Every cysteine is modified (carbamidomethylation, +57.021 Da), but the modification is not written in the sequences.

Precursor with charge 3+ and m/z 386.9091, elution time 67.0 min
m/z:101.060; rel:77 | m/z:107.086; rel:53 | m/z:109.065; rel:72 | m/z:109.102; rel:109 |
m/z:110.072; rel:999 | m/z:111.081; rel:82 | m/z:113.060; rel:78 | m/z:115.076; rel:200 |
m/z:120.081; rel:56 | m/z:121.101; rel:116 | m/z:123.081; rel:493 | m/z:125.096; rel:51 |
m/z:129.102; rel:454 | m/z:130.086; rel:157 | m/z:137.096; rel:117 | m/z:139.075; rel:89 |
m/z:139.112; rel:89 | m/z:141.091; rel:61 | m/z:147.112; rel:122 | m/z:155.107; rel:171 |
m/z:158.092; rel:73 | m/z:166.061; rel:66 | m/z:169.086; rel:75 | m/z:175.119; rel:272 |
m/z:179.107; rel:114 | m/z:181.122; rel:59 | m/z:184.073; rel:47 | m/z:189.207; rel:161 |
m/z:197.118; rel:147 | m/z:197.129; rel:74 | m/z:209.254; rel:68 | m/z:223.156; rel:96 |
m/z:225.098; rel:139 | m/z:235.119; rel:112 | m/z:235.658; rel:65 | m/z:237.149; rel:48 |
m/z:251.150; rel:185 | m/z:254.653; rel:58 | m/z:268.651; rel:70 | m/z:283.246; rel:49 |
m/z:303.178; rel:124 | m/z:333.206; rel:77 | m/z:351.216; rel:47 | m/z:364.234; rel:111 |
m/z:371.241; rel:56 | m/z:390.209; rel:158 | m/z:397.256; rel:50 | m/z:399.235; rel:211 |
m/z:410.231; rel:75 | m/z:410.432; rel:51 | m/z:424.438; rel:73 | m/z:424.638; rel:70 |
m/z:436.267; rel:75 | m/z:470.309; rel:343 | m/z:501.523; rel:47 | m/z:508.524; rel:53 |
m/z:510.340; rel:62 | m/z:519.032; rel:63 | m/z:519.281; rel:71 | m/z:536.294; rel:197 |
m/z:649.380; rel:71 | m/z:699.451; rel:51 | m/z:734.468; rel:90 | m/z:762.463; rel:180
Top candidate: RLEHLLHLK (prob. 99%)
Mods: none
Formula: C53H91N17O12
Calculated monoisotopic mass: 1157.7033 Da
Intensity explained: 35%
Bond coverage: 5 of 8
Order not shown by the fragments: R1-E3, H7-L8
Identified fragments:
110.072	H immonium
129.102	y1-H2O
130.086	y1-NH3
147.112	y1
268.651	b4++
364.234	int HLL
371.241	a3
397.256	y3
399.235	b3
510.340	y4
536.294	b4
649.380	b5
734.468	a6
762.463	b6

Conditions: Biological source: Macrostomum lignano. Recorded for this sample: strain: DV1. The protein sample was treated with trypsin for digestion. Acquired on Q Exactive with HCD.